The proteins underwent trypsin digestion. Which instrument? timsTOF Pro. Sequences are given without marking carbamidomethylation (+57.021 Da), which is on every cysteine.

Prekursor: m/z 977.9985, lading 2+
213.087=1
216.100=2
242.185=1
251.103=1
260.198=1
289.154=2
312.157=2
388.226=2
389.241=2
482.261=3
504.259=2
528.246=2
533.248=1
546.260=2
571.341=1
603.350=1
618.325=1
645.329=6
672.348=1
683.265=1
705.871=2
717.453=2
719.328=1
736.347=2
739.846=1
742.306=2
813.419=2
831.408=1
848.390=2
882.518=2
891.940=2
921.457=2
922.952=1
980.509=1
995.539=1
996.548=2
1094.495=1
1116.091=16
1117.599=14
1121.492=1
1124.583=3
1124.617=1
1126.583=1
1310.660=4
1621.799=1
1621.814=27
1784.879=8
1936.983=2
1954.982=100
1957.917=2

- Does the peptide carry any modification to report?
  No, there is none to report.

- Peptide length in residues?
  A total of 16 residues.

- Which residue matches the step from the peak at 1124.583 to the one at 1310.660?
  The distance between the peaks is 186.077, which fits the residue mass of tryptophan (W), 186.079.

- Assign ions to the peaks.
  y2 (260.198), y3 (389.241), y6 (717.453), y8 (995.539), y9 (1124.583), y10 (1310.660), y13 (1621.814), y14 (1784.879), y15^2 (921.457), b5 (546.260), b6 (645.329), b7 (831.408), b14^2 (848.390), y2-18 (242.185), b5-18 (528.246), p (1954.982), internal PDV (312.157), internal PDVWED (742.306)

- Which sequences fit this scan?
  IGYPDVWEDYSKLEIK (near certain, 99%)

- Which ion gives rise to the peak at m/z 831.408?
  The ion b7 gives the peak at m/z 831.408; it corresponds to the first 7 residues (IGYPDVW), charge 1+.

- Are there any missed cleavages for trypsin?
  The enzyme failed to cut after K12, giving a count of 1.

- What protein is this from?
  Zinc metalloprotease (CCNA_03619, A0A0H3CCN8), residues 447 to 462.